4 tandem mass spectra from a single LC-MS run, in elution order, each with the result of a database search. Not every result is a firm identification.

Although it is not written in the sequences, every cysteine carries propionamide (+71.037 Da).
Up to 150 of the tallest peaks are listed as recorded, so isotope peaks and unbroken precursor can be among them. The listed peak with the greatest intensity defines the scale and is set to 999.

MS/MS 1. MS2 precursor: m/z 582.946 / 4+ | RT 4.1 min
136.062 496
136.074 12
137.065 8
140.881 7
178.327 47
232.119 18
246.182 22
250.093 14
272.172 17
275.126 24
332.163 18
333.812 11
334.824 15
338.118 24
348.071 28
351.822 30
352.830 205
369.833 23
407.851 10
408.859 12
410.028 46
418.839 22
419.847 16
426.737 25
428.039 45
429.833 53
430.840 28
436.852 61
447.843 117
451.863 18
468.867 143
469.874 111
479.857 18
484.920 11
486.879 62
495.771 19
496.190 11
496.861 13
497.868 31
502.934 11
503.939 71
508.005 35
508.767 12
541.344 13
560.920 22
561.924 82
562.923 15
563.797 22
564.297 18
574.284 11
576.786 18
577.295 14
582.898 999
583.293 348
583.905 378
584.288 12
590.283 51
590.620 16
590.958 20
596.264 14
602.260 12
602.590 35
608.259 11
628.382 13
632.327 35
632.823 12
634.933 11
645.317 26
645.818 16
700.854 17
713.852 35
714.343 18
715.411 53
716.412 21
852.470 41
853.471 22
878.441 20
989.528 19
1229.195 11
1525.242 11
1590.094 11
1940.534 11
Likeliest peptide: unknown

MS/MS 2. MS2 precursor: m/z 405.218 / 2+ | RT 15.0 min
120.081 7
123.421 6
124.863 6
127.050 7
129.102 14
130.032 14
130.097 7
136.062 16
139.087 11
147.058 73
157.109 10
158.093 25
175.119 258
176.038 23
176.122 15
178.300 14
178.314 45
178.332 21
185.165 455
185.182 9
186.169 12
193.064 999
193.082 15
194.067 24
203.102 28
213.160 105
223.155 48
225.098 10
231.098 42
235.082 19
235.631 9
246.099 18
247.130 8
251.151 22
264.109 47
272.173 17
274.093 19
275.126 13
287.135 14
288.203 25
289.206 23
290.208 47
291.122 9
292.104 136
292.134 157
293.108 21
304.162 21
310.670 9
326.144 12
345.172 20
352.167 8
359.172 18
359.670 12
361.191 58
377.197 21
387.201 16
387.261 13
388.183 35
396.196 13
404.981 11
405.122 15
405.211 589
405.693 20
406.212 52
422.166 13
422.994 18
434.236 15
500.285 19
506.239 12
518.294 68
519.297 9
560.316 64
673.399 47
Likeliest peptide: not identified

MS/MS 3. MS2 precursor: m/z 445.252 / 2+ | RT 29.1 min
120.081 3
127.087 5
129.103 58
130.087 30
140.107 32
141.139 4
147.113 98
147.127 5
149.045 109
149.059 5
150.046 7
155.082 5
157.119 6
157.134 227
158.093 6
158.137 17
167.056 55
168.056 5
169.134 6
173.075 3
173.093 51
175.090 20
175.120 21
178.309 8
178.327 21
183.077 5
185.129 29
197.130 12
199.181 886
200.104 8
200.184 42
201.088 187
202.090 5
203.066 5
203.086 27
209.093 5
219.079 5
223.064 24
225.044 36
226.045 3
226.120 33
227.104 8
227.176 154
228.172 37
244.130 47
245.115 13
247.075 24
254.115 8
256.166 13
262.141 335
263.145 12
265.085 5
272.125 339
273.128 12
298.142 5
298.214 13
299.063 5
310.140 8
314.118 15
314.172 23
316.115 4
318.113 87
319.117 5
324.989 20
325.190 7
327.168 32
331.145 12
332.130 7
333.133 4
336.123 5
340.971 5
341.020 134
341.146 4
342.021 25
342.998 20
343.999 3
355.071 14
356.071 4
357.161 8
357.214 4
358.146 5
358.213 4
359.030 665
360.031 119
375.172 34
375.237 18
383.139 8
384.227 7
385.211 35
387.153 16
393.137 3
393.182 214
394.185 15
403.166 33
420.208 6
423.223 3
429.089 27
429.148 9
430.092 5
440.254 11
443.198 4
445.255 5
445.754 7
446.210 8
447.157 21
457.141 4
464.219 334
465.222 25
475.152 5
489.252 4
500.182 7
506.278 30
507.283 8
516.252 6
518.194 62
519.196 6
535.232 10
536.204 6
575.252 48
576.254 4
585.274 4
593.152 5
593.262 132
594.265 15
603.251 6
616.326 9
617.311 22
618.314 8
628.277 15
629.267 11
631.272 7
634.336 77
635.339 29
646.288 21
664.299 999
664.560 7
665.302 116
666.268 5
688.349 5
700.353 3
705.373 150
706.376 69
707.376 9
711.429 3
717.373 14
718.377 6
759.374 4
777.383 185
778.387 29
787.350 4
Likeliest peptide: ALAQLSMR (confidence 0.50); something else (confidence 0.50)
Explained peaks:
175.12 y1
506.28 y4
634.34 y5
705.37 y6
185.13 b2
256.17 b3
384.23 b4
158.09 y1-NH3
489.25 y4-NH3
616.33 y5-H2O
617.31 y5-NH3
688.35 y6-NH3
157.13 a2
228.17 a3
445.26 p^2+
158.14 a2 M+1
507.28 y4 M+1
618.31 y5-NH3 M+1
635.34 y5 M+1
706.38 y6 M+1
707.38 y6 M+2
Probable co-eluting peptide: LIAEAMDK (2+, m/z 445.74): y1 147.11, b2 227.18, y2 262.14, b3 298.21, y3 393.18, y4 464.22, y5 593.26, y6 664.30, y7 777.38

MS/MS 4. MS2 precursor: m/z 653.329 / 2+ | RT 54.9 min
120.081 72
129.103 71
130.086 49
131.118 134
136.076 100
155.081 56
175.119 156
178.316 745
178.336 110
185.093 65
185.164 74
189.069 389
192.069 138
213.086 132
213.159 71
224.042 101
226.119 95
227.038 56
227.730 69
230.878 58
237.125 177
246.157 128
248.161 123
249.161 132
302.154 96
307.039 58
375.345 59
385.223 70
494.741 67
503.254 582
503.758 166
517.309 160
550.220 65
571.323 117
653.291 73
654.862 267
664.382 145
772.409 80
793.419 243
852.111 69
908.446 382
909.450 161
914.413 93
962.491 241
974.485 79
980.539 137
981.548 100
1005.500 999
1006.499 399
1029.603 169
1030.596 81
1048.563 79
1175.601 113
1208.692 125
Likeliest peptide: no peptide assigned

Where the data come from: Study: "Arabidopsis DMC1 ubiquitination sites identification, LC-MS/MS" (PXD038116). In vitro ubiquitinated recombinant DMC1 reduced with DTT, alkylated with acrylamide, FASP trypsin digestion; nanoLC (EASY-nLC 1200, C18) on Orbitrap Fusion Lumos, data-dependent HCD MS/MS. Sample details: organism: Arabidopsis thaliana; material: recombinant DMC1 protein purified from Escherichia coli; treatment: in vitro ubiquitination assay. Proteins were subjected to digestion with trypsin. Acquisition instrument: Orbitrap Fusion Lumos.